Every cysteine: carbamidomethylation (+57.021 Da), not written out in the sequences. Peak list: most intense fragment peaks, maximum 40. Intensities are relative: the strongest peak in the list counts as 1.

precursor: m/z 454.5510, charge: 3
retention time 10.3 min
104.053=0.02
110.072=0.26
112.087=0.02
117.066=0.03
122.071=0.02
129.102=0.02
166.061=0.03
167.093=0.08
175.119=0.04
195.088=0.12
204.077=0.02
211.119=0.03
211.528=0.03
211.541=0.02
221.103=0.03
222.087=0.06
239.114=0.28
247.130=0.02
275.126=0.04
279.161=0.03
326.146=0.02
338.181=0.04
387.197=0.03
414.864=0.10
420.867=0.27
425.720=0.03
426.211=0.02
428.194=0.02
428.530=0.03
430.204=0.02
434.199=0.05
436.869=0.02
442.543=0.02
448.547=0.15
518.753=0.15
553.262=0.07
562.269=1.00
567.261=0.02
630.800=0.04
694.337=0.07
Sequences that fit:
1. THSGERPYVCR (secure, 99%)
Modifications: only the fixed ones; Formula: C56H88N20O18S; Calculated monoisotopic mass: 1360.6306 Da; Share of listed intensity explained: 73%; Bonds covered: 6 of 10
Annotation: 175.12 (y1); 694.34 (y5); 425.72 (y6^2); 518.75 (y8^2); 562.27 (y9^2); 630.80 (y10^2); 420.87 (y10^3); 239.11 (b2); 326.15 (b3); 553.26 (y9-H2O^2); 221.10 (b2-H2O); 211.12 (a2); 448.55 (precursor-H2O^3); 430.20 (internal SGER); 110.07 (imm(H)); 112.09 (imm(R-NH3))

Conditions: Taxonomy: Homo sapiens. The sample: strain: U2OS; material: cells; method: Q Exactive HF; fraction: F3. Digestion protease: trypsin. Ions fragmented via HCD.